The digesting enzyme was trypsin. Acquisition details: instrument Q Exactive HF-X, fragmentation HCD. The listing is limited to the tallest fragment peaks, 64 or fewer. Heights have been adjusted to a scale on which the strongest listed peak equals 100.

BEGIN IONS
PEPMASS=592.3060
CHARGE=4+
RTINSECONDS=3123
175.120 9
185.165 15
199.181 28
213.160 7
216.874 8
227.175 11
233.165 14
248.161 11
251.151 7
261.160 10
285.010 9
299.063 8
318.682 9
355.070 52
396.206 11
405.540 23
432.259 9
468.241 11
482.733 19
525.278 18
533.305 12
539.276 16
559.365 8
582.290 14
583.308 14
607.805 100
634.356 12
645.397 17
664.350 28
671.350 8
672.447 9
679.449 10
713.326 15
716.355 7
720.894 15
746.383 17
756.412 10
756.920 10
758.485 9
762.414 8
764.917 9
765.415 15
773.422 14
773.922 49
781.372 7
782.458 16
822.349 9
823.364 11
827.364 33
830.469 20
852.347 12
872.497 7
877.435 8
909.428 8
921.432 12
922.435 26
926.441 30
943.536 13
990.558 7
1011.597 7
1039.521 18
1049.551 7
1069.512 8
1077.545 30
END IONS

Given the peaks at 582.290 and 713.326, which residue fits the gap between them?
The match is methionine (M): gap 131.036, residue mass 131.040.

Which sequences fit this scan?
AADRIHQDGIHILVNMNGYTK 99%

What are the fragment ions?
607.81 -> b(11)²⁺, 827.36 -> y(7), 1077.55 -> b(10), 926.44 -> y(8), 664.35 -> b(6), 405.54 -> b(11)³⁺, 482.73 -> b(9)²⁺, 1039.52 -> y(9), 539.28 -> b(10)²⁺, 713.33 -> y(6), 720.89 -> b(13)²⁺, 582.29 -> y(5), 248.16 -> y(2), 468.24 -> y(4), 1049.55 -> a(10)
Probable second peptide in the scan: IINSRVLVDQTTGLSR [z=3] - 175.12 -> y(1), 227.18 -> b(2), 432.26 -> y(4), 533.31 -> y(5), 634.36 -> y(6), 762.41 -> y(7), 877.44 -> y(8)